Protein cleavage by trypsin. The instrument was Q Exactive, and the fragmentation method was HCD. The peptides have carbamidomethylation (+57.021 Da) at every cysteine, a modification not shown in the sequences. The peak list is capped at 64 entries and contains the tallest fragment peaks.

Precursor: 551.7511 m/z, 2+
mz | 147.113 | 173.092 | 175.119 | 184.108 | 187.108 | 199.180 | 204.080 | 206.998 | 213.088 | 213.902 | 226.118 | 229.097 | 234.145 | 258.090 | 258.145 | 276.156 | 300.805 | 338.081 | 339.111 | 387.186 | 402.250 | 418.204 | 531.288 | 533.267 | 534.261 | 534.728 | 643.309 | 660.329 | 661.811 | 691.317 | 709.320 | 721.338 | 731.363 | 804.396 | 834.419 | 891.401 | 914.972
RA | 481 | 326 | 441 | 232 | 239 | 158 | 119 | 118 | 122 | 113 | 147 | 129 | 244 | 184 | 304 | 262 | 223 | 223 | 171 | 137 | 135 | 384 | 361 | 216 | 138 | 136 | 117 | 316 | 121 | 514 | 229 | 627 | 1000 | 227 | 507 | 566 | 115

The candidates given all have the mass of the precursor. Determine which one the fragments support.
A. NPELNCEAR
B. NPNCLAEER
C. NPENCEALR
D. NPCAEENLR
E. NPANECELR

Best fit: D
b and y ions matched to peaks: 2 for A, 2 for B, 2 for C, 6 for D and 2 for E.

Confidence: 99%
Assignments: 175.119 (y1) | 184.108 (a2) | 402.250 (y3) | 531.288 (y4) | 643.309 (y5-NH3) | 660.329 (y5) | 731.363 (y6) | 891.401 (y7)